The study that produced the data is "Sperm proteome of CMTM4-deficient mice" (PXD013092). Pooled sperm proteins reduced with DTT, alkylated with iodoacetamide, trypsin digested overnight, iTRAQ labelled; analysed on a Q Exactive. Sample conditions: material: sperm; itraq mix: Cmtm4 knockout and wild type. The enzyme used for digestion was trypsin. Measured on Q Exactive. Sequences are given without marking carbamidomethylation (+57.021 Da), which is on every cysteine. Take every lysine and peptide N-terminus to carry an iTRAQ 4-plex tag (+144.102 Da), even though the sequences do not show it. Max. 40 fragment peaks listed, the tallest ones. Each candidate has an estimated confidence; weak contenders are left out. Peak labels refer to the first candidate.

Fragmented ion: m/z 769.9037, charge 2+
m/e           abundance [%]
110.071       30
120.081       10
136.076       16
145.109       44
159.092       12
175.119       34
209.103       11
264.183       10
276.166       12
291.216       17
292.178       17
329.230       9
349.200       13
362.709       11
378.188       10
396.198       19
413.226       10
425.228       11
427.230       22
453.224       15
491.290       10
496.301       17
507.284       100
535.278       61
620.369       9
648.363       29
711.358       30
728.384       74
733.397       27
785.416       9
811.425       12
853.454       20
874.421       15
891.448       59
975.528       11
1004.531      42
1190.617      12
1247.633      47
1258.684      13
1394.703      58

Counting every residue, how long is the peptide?
11 amino acid residues.

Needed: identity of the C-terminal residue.
The residue is arginine (R).

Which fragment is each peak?
175.12 (y1 +R), 276.17 (y2 +T), 413.23 (y3 +H), 728.38 (y6 +PFA), 891.45 (y7 +Y), 1004.53 (y8 +I), 1190.62 (y9 +W), 1247.63 (y10 +G), 292.18 (b1 +F), 349.20 (b2 +G), 535.28 (b3 +W), 648.36 (b4 +I), 811.43 (b5 +Y), 396.20 (y3-NH3), 711.36 (y6-NH3), 874.42 (y7-NH3), 264.18 (a1), 507.28 (a3), 620.37 (a4), 209.10 (internal-AH), 453.22 (internal-PFAH), 110.07 (Imm-H), 120.08 (Imm-F), 136.08 (Imm-Y), 159.09 (Imm-W), 145.11 (intact tag)

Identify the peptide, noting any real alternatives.
  FGWIYPFAHTR (prob. 99%)

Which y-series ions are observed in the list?
y1, y2, y3, y6, y7, y8, y9 and y10.

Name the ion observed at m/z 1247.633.
Ion y10 is the peak at m/z 1247.633: the last 10 residues (GWIYPFAHTR), charge 1+.

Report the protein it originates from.
Solute carrier family 22 member 14 (Slc22a14, Q497L9), residues 156 to 166.